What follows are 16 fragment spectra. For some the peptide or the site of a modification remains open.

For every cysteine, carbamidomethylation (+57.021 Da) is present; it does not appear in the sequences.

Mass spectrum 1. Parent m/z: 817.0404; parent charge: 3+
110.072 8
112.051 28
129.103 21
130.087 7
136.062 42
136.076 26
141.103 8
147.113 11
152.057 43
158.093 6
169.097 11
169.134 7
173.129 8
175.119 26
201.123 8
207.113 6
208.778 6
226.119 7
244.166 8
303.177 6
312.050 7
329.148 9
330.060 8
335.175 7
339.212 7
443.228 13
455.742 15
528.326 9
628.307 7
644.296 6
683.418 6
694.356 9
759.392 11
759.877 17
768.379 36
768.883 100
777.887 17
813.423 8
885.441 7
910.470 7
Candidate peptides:
1) (pyro)-QSYYEASPRS(ph)PPLPPASPSAQR | very weak
2) (pyro)-QSY(ph)YEASPRSPPLPPASPSAQR | very weak
3) (pyro)-QSYY(ph)EASPRSPPLPPASPSAQR | very weak
4) (pyro)-QSYYEAS(ph)PRSPPLPPASPSAQR | very weak
Too few site-determining ions to place the modification firmly.
Peak annotations (best match): [(136.076, "Y immonium"), (175.119, "y1+"), (455.742, "y9++"), (813.423, "y8+"), (910.470, "y9+"), (628.307, "y6-NH3+"), (158.093, "y1-NH3+"), (303.177, "y2+")]

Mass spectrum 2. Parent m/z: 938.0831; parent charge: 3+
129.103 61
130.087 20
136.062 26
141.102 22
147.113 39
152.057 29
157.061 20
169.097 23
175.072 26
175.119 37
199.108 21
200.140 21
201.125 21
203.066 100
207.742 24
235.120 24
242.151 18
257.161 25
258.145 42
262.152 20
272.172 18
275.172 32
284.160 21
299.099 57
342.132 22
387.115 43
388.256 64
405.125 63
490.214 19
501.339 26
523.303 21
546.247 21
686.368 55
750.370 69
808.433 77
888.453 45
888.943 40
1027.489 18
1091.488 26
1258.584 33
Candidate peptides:
1) DNSVGSQS(ph)PAPLPHQT(ph)LDPTSPPGPR | very weak
2) DNS(ph)VGSQSPAPLPHQT(ph)LDPTSPPGPR | very weak
3) DNSVGS(ph)QSPAPLPHQT(ph)LDPTSPPGPR | very weak
4) DNS(ph)VGSQS(ph)PAPLPHQTLDPTSPPGPR | very weak
Too few site-determining ions to place the modification firmly.
Peak annotations (best match): [(808.433, "y8+"), (299.099, "b3-H2O+"), (175.119, "y1+"), (523.303, "y5+"), (262.152, "y5++"), (272.172, "y2+")]

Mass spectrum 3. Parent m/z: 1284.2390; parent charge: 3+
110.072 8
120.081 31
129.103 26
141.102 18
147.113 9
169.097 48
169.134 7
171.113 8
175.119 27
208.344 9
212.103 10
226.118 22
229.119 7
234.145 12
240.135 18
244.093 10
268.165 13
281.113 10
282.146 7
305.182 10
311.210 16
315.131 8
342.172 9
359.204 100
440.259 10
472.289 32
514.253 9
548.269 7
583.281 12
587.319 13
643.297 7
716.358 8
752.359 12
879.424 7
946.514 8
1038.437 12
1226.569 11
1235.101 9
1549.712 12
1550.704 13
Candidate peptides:
1) NAEGLPTTVDEVLAPAVPAGLEDGES(ph)DDEYEDIPSR | strong
Precursor mass error: -1.1 ppm
Intensity explained: 44%
Bonds covered: 7 of 35
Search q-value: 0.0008
Peak annotations: [(359.204, "y3+"), (472.289, "y4+"), (175.119, "y1+"), (226.118, "int(PAG)"), (240.135, "int(APA)"), (587.319, "y5+"), (268.165, "int(GLP)"), (1038.437, "y19-H3PO4++"), (514.253, "int(PTTVD)"), (716.358, "y6+"), (315.131, "b3+"), (879.424, "y7+"), (643.297, "int(PTTVDE)")]

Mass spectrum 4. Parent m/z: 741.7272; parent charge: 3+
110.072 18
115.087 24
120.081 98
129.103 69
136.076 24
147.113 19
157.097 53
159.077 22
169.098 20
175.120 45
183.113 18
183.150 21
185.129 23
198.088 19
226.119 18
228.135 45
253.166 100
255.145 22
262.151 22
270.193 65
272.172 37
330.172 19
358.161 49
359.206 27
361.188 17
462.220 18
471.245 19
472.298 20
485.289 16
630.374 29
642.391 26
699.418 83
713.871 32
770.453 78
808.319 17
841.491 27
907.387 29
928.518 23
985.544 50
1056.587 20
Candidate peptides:
1) LRPPPS(ph)PALSAAGSAAGGLLSPR | strong
2) LRPPPSPALS(ph)AAGSAAGGLLSPR | very weak
Too few site-determining ions to place the modification firmly.
Precursor mass error: +1.1 ppm
Intensity explained: 54%
Bonds covered: 11 of 22
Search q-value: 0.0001
Peak annotations (best match): [(253.166, "b2-NH3+"), (699.418, "y7+"), (770.453, "y8+"), (270.193, "b2+"), (985.544, "y11+"), (228.135, "y4-NH3++"), (175.120, "y1+"), (272.172, "y2+"), (630.374, "b6-H3PO4+"), (359.206, "y3+"), (841.491, "y9+"), (642.391, "y6+"), (185.129, "int(AL)"), (928.518, "y10+"), (159.077, "int(SA)"), (255.145, "y2-NH3+"), (169.098, "int(PA)"), (1056.587, "y12+")]

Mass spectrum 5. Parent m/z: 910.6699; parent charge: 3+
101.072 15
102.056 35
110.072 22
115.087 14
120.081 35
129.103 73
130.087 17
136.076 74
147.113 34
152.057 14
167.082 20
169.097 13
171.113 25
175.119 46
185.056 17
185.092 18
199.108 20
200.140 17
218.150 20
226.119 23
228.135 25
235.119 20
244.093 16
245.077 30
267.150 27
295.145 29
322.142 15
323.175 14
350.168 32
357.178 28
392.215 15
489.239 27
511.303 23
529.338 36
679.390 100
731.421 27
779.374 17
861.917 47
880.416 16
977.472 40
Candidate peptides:
1) FFVDS(ph)DDEDDEDDEPTSNWSSAK | strong
Precursor mass error: +2.4 ppm
Intensity explained: 35%
Bonds covered: 7 of 22
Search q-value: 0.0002
Peak annotations: [(129.103, "y1-H2O+"), (977.472, "y9+"), (120.081, "F immonium"), (102.056, "E immonium"), (147.113, "y1+"), (295.145, "b2+"), (489.239, "y9++"), (267.150, "a2+"), (218.150, "y2+"), (779.374, "y7+"), (130.087, "y1-NH3+"), (200.140, "y2-H2O+"), (880.416, "y8+"), (392.215, "y4+")]

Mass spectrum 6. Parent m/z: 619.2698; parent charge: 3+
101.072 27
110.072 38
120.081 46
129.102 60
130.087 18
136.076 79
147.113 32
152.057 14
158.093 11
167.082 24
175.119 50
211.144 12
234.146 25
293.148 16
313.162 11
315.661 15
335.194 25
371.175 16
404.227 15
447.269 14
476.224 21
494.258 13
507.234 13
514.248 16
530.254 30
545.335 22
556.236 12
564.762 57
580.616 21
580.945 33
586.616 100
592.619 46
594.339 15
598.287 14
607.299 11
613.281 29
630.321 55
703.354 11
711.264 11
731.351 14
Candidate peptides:
1) RSGPFGEGRDS(ph)PETQR | strong
Precursor mass error: -7.2 ppm
Intensity explained: 45%
Bonds covered: 5 of 15
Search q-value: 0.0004
Peak annotations: [(586.616, "prec-H3PO4+++"), (564.762, "b11-H3PO4++"), (630.321, "y5+"), (175.119, "y1+"), (120.081, "F immonium"), (530.254, "b10++"), (613.281, "prec-H2O+++"), (101.072, "Q immonium"), (293.148, "b6-NH3++"), (514.248, "y9-H3PO4++"), (315.661, "y5++"), (404.227, "y3+"), (731.351, "b7+"), (703.354, "a7+"), (158.093, "y1-NH3+")]

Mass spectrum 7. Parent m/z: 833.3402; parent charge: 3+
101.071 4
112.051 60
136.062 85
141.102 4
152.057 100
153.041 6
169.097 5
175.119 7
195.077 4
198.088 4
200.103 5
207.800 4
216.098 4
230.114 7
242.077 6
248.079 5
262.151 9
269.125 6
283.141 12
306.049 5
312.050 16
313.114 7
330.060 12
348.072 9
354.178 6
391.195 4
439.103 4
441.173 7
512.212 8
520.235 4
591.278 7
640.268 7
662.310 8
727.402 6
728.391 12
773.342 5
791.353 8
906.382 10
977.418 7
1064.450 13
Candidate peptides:
1) DGS(ph)AQAGASQPANAQSADEAAEESR | moderate
2) DGSAQAGAS(ph)QPANAQSADEAAEESR | very weak
Too few site-determining ions to place the modification firmly.
Peak annotations (best match): [(1064.450, "y10+"), (283.141, "int(PAN)"), (906.382, "y8+"), (262.151, "y2+"), (662.310, "y6+"), (791.353, "y7+"), (512.212, "b6-H3PO4+"), (591.278, "y5+"), (977.418, "y9+"), (441.173, "b5-H3PO4+"), (640.268, "b8-H3PO4+"), (175.119, "y1+"), (313.114, "b4-H3PO4+"), (354.178, "int(PANA)"), (242.077, "b3-H3PO4+"), (773.342, "y15++"), (200.103, "int(AGA)"), (391.195, "y3+"), (216.098, "int(GAS)"), (101.071, "Q immonium"), (520.235, "y4+"), (198.088, "int(GAS-H2O)")]

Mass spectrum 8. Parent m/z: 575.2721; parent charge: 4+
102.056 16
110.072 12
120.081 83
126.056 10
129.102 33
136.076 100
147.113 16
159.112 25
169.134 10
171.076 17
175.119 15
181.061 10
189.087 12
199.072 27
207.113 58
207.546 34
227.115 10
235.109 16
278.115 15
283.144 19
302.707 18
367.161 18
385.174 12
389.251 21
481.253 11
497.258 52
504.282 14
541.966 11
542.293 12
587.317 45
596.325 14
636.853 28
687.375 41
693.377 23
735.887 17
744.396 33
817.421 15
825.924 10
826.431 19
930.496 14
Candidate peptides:
1) ESVSFYNTVSRPAS(ph)PVGGHRA | strong
2) ESVSFYNTVS(ph)RPASPVGGHRA | very weak
Too few site-determining ions to place the modification firmly.
Precursor mass error: +0.1 ppm
Intensity explained: 65%
Bonds covered: 3 of 20
Peak annotations (best match): [(136.076, "Y immonium"), (120.081, "F immonium"), (207.113, "int(SF-CO)"), (497.258, "y5+"), (587.317, "y12-H3PO4++"), (687.375, "y14-H3PO4++"), (744.396, "y15-H3PO4++"), (636.853, "y13-H3PO4++"), (199.072, "b2-H2O+"), (693.377, "y7+"), (826.431, "y16-H3PO4++ 13C"), (102.056, "a1+"), (235.109, "int(SF)"), (278.115, "int(YN)"), (930.496, "y10-H3PO4+"), (596.325, "y6+"), (110.072, "H immonium"), (385.174, "b4-H2O+"), (189.087, "a2+"), (825.924, "y16-H3PO4++")]

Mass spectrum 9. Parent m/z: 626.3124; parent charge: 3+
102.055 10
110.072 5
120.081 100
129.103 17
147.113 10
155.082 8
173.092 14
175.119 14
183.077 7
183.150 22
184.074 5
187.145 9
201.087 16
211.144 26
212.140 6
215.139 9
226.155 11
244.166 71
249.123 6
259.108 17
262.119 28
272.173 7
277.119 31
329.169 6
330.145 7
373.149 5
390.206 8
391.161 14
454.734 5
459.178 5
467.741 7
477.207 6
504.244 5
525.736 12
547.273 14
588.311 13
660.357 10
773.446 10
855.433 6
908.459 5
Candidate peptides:
1) (ac)-SFNLPILPPTS(ph)PTSQR | strong
Precursor mass error: +1.2 ppm
Intensity explained: 56%
Bonds covered: 8 of 15
Peak annotations: [(120.081, "F immonium"), (277.119, "b2+"), (262.119, "int(FN)"), (211.144, "int(LP)"), (183.150, "int(LP-CO)"), (259.108, "b2-H2O+"), (391.161, "b3+"), (175.119, "y1+"), (588.311, "y5+"), (525.736, "y9++"), (102.055, "a1+"), (390.206, "y3+"), (249.123, "a2+"), (329.169, "y6-H3PO4++"), (855.433, "y8-H3PO4+"), (477.207, "y8++"), (373.149, "b3-H2O+"), (504.244, "b4+")]

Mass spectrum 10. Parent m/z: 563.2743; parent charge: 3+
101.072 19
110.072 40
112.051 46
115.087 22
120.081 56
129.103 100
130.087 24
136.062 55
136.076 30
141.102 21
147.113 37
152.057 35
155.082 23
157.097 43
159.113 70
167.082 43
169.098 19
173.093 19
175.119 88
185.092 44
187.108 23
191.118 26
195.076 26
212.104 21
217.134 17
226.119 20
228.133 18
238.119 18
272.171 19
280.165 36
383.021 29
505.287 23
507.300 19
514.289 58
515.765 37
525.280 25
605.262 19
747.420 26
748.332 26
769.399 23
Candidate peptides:
1) ATSGATAIS(ph)TPPKYSR | very weak
2) ATSGATAIST(ph)PPKYSR | very weak
3) ATS(ph)GATAISTPPKYSR | very weak
4) ATSGAT(ph)AISTPPKYSR | very weak
Too few site-determining ions to place the modification firmly.
Peak annotations (best match): [(175.119, "y1+"), (136.076, "Y immonium"), (747.420, "y6+"), (748.332, "b15-H2O++"), (155.082, "b2-H2O+"), (173.093, "b2+")]

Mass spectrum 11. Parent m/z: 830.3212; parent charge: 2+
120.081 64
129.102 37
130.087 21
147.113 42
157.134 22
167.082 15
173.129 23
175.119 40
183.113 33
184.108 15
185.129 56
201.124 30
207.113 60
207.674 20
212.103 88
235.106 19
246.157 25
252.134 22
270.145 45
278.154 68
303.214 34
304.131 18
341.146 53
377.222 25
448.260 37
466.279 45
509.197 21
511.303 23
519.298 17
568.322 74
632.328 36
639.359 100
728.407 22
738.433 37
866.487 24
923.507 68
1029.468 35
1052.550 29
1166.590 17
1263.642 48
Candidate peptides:
1) LSSFAS(ph)DDS(ph)AAAVMK | weak
2) LSS(ph)FAS(ph)DDSAAAVMK | very weak
3) LSS(ph)FASDDS(ph)AAAVMK | very weak
Too few site-determining ions to place the modification firmly.
Peak annotations (best match): [(278.154, "y2+"), (120.081, "F immonium"), (270.145, "b3-H2O+"), (147.113, "y1+"), (129.102, "y1-H2O+"), (448.260, "y4+"), (183.113, "b2-H2O+"), (201.124, "b2+"), (377.222, "y3+"), (173.129, "a2+"), (130.087, "y1-NH3+"), (519.298, "y5+")]

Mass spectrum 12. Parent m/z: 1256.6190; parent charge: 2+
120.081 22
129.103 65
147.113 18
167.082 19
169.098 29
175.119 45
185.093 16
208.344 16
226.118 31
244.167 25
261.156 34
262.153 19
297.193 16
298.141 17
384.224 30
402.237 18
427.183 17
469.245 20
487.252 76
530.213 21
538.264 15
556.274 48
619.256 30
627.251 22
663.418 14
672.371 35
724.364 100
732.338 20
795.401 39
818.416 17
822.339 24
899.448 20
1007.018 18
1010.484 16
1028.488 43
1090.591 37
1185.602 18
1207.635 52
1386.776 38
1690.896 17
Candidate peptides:
1) KTATPAEEAEPAKPVVAPAS(ph)PENK | strong
Precursor mass error: -0.9 ppm
Intensity explained: 67%
Bonds covered: 7 of 23
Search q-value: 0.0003
Peak annotations: [(724.364, "y7-H3PO4+"), (487.252, "y4+"), (129.103, "y1-H2O+"), (1207.635, "prec-H3PO4++"), (556.274, "y5-H3PO4+"), (1028.488, "b10+"), (795.401, "y8-H3PO4+"), (1386.776, "y14-H3PO4+"), (1090.591, "y11-H3PO4+"), (261.156, "y2+"), (384.224, "b4-H2O+"), (169.098, "int(PA)"), (822.339, "y7+"), (899.448, "b9+"), (469.245, "y4-H2O+"), (1007.018, "y20-H3PO4++"), (402.237, "b4+"), (147.113, "y1+"), (298.141, "int(PAE)"), (1690.896, "b17+"), (427.183, "int(PAEE)"), (1010.484, "b10-H2O+"), (297.193, "int(PAK)")]

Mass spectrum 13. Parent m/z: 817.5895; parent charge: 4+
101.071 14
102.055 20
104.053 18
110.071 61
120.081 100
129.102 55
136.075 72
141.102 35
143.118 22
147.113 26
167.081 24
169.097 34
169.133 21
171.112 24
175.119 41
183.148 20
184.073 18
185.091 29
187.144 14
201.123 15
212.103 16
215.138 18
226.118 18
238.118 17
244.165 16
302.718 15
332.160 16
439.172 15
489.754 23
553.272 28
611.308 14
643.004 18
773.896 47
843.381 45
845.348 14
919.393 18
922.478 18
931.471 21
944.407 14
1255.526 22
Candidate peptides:
1) HTSMPAYGLECS(ph)PAPSFVSSHFEDYSQR | very weak
2) HTSMPAY(ph)GLECSPAPSFVSSHFEDYSQR | very weak
3) HT(ph)SMPAYGLECSPAPSFVSSHFEDYSQR | very weak
4) HTS(ph)MPAYGLECSPAPSFVSSHFEDYSQR | very weak
Too few site-determining ions to place the modification firmly.
Peak annotations (best match): [(120.081, "F immonium"), (136.075, "Y immonium"), (110.071, "H immonium"), (843.381, "y14++"), (175.119, "y1+"), (553.272, "y4+"), (1255.526, "y10+"), (102.055, "E immonium"), (104.053, "M immonium"), (332.160, "int(PAY)"), (439.172, "b4-H2O+"), (845.348, "b8+"), (944.407, "y7+"), (101.071, "Q immonium")]

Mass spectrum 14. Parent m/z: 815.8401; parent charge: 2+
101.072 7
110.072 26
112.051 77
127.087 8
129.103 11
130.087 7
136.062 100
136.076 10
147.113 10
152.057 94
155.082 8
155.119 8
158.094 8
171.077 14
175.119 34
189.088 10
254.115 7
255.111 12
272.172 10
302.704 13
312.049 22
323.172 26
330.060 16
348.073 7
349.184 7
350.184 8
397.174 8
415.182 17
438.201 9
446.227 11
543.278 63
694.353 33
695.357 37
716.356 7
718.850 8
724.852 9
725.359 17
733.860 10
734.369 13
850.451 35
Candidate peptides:
1) QGSIS(ph)STDMTPPSDK | very weak
2) QGSISSTDMT(ph)PPSDK | very weak
3) QGSISS(ph)TDMTPPSDK | very weak
4) QGS(ph)ISSTDMTPPSDK | very weak
Too few site-determining ions to place the modification firmly.
Peak annotations (best match): [(543.278, "y5+"), (255.111, "b3-H2O+"), (129.103, "y1-H2O+"), (446.227, "y4+"), (147.113, "y1+"), (158.094, "a2+"), (130.087, "y1-NH3+"), (101.072, "a1+")]

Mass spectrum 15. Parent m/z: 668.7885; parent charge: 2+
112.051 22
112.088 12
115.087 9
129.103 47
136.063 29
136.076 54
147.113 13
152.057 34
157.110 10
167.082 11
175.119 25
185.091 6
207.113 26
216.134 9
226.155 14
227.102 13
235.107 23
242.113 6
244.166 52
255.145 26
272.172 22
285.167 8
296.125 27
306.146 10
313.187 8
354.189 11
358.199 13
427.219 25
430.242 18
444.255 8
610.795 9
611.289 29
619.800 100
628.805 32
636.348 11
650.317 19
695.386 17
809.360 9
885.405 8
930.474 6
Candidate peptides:
1) RQS(ph)YYEASPR | very strong
Precursor mass error: +1.2 ppm
Intensity explained: 36%
Bonds covered: 5 of 9
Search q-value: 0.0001
Peak annotations: [(619.800, "prec-H3PO4++"), (136.076, "Y immonium"), (255.145, "y2-NH3+"), (175.119, "y1+"), (272.172, "y2+"), (430.242, "y4+"), (112.088, "R-NH3 immonium"), (354.189, "b3-H3PO4+"), (157.110, "y1-H2O+"), (809.360, "b6-H3PO4+"), (285.167, "b2+"), (885.405, "y7+")]

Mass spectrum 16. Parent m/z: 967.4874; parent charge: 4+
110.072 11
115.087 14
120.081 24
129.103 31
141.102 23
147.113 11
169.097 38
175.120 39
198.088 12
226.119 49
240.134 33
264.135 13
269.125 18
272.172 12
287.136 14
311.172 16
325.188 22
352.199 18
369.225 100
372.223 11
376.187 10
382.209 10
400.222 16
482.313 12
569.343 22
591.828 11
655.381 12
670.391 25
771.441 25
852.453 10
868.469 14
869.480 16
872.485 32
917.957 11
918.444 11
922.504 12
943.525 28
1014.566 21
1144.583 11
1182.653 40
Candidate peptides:
1) AGSALFGGGANAGLPQVTTKPTS(ph)PPPTEPAAATTTSLPPR | weak
2) AGSALFGGGANAGLPQVTT(ph)KPTSPPPTEPAAATTTSLPPR | very weak
3) AGSALFGGGANAGLPQVT(ph)TKPTSPPPTEPAAATTTSLPPR | very weak
4) AGSALFGGGANAGLPQVTTKPT(ph)SPPPTEPAAATTTSLPPR | very weak
Too few site-determining ions to place the modification firmly.
Peak annotations (best match): [(369.225, "y3+"), (226.119, "int(PQ)"), (1182.653, "y12+"), (175.120, "y1+"), (169.097, "int(PA)"), (240.134, "int(PAA)"), (872.485, "y8+"), (943.525, "y9+"), (771.441, "y7+"), (670.391, "y6+"), (120.081, "F immonium"), (141.102, "int(PA-CO)"), (569.343, "y5+"), (325.188, "int(PQV)"), (1014.566, "y10+"), (352.199, "y3-NH3+"), (269.125, "b4-H2O+"), (311.172, "int(PAAA)"), (400.222, "b5+"), (287.136, "b4+"), (482.313, "y4+"), (655.381, "int(PQVTTK)"), (198.088, "b3-H2O+"), (272.172, "y2+"), (591.828, "y12++"), (372.223, "a5+"), (1144.583, "b14+"), (852.453, "y17++"), (382.209, "b5-H2O+")]

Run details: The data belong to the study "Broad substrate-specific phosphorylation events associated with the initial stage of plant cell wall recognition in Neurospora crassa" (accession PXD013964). This sample is of Neurospora crassa origin. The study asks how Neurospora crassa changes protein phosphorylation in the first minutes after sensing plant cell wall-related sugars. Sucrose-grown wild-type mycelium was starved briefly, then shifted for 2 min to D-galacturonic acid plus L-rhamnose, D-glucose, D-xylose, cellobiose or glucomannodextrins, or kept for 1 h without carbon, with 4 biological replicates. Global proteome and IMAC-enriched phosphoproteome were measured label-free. Mycelia lysed, reduced, alkylated, trypsin digested, C18 desalted; 200 µg peptides enriched for phosphopeptides by Fe3+-NTA IMAC; label-free LC-MS/MS on Q Exactive (HF) for global and phospho-proteome. Digestion of the proteins employed trypsin.